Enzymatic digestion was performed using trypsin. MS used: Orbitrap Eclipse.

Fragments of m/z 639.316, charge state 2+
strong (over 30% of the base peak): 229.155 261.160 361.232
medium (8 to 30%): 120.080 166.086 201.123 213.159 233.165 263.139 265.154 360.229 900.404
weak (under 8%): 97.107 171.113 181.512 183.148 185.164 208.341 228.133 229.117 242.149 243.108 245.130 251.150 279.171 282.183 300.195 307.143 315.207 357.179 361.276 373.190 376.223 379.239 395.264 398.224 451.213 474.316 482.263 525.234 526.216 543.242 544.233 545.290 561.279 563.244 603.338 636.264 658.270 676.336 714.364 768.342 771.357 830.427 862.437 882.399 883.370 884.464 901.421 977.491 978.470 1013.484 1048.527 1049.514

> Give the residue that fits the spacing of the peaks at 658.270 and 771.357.
Delta = 113.087; match: leucine or isoleucine (L/I) (residue mass 113.084).

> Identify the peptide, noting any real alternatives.
#1 DLEGENIEIVF: almost certain

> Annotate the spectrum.
360.23 [y3-H2O+]; 120.08 [Imm-F]; 166.09 [y1+]; 201.12 [a2+]; 900.40 [b8+]; 265.15 [y2+]; 771.36 [b7+]; 229.12 [b2+]; 1013.48 [b9+]; 883.37 [b8-NH3+]; 658.27 [b6+]; 526.22 [b5-H2O+]; 1049.51 [y9+]; 544.23 [b5+]; 882.40 [b8-H2O+]; 357.18 [int(ENI)]

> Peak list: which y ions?
y1, y2 and y9.

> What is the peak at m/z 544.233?
The ion b5+ accounts for m/z 544.233: the first 5 residues (DLEGE), charge 1+.

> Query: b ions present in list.
b2, b5, b6, b7, b8 and b9.

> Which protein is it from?
Heterogeneous nuclear ribonucleoprotein Q (SYNCRIP, O60506), residues 395 to 405.